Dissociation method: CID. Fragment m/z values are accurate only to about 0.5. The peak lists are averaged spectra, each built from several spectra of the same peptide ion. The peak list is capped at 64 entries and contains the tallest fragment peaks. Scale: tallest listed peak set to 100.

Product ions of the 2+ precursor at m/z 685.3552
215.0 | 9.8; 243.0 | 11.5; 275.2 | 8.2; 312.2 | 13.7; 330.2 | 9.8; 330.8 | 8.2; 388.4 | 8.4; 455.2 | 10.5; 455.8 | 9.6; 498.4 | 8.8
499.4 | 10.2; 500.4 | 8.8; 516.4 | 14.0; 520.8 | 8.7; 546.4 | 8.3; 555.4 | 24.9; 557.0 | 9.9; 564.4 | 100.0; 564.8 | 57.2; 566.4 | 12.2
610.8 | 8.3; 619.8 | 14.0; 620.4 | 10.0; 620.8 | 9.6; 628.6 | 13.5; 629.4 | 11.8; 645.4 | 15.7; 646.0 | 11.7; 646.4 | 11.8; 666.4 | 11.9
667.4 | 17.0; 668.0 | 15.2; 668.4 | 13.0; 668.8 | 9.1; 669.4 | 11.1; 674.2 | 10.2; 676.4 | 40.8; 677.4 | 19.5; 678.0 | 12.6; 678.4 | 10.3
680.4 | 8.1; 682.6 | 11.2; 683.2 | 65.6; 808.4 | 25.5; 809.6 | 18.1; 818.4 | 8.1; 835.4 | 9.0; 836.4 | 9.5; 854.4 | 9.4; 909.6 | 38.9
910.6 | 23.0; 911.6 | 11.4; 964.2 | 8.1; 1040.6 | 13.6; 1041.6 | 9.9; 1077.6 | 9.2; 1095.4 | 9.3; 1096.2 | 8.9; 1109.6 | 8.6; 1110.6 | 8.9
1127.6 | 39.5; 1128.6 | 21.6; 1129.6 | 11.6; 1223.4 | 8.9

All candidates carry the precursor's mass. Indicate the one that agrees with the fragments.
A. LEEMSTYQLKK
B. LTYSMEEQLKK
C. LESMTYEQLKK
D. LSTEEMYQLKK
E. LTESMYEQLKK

C, peptide LESMTYEQLKK. How many b and y ions does each candidate match? 11 for A, 9 for B, 17 for C, 7 for D and 10 for E.

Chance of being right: 99%
Interpreted peaks: 275.2 -> y2 | 388.4 -> y3 | 516.4 -> y4 | 645.4 -> y5 | 808.4 -> y6 | 909.6 -> y7 | 1040.6 -> y8 | 520.8 -> y8(2+) | 1127.6 -> y9 | 564.4 -> y9(2+) | 330.2 -> b3 | 854.4 -> b7 | 498.4 -> y4-H2O | 499.4 -> y4-NH3 | 1109.6 -> y9-H2O | 1110.6 -> y9-NH3 | 312.2 -> b3-H2O | 836.4 -> b7-H2O | 1077.6 -> b9-H2O | 676.4 -> precursor-H2O(2+) | 910.6 -> y7 isotope | 1041.6 -> y8 isotope | 1128.6 -> y9 isotope